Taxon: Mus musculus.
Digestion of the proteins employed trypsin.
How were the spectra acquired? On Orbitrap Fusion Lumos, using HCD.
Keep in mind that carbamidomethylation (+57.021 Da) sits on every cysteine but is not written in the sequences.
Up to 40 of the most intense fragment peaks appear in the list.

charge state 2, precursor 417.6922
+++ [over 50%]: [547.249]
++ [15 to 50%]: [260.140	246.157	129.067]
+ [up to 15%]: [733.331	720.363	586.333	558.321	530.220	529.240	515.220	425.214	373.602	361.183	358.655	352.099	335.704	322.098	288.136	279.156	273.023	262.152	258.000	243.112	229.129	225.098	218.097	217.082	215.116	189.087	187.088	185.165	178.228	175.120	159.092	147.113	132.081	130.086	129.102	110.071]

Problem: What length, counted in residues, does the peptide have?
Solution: Its length is 7 residues.

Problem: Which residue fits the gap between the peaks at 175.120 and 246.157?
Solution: The gap comes to 71.037. The residue that fits is alanine (A), residue mass 71.037.

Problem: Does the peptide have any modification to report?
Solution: No modifications to list.

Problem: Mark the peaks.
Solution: y1 +R at 175.120 | y2 +A at 246.157 | y3 +D at 361.183 | y5 +GE at 547.249 | y6 +W at 733.331 | b2 +TW at 288.136 | y2-NH3 at 229.129 | y5-H2O at 529.240 | y5-NH3 at 530.220 | y6-NH3++ at 358.655 | a2 at 260.140 | W immonium at 159.092

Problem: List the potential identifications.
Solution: TWGEDAR
Reliability: very high, 98%

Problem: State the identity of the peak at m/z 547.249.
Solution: m/z 547.249: y5, the last 5 residues (GEDAR), charge 1+.

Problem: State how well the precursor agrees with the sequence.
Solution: By calculation the m/z is 417.6907, which means an error of +3.7 ppm.

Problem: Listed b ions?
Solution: b2.

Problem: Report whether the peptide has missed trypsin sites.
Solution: No site was missed.